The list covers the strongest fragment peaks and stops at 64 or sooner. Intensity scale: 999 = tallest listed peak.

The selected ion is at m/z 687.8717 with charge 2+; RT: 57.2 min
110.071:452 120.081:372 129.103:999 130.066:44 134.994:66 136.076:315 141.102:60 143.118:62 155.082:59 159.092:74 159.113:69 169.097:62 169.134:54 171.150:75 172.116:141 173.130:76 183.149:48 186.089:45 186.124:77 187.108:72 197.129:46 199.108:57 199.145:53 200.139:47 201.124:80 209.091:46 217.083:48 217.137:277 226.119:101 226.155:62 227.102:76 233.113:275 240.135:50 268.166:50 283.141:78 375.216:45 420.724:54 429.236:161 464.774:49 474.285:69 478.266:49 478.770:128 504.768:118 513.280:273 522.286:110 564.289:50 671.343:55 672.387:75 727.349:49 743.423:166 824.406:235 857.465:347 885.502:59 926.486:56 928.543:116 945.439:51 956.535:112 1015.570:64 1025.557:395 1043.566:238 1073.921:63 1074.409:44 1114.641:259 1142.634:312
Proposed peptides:
1. AFRVPTANVSVVD - 99%
PTMs: none
Elemental formula: C61H99N17O19
Theoretical neutral mass: 1373.7303 Da
Bonds covered: 8 of 12
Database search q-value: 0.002
From protein: Glyceraldehyde-3-phosphate dehydrogenase (GAPDH, P04406)
Location: 232-244
Taxon: Homo sapiens
Neutral mass: 1373.729 Da
Explained peaks:
120.08: imm. F
233.11: y(2)
375.22: b(3)
420.72: b(8)-NH3²⁺
429.24: b(8)²⁺
474.29: b(4)
478.77: b(9)²⁺
513.28: b(10)-H2O²⁺
522.29: b(10)²⁺
672.39: b(6)
743.42: b(7)
857.47: b(8)
928.54: a(9)
956.54: b(9)
1015.57: a(10)
1025.56: b(10)-H2O
1043.57: b(10)
1114.64: a(11)
1142.63: b(11)

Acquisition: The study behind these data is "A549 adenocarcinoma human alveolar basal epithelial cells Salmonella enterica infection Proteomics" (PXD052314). Species listed for the study: Escherichia coli and Homo sapiens. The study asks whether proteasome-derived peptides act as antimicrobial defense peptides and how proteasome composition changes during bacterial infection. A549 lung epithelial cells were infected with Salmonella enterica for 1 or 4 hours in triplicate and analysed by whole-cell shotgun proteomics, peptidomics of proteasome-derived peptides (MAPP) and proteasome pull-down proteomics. Sample conditions: strain: A549; material: cells. Take into account that no protease digestion was applied to these peptides. Fragmentation was carried out by HCD, with Orbitrap Exploris 480 as the instrument.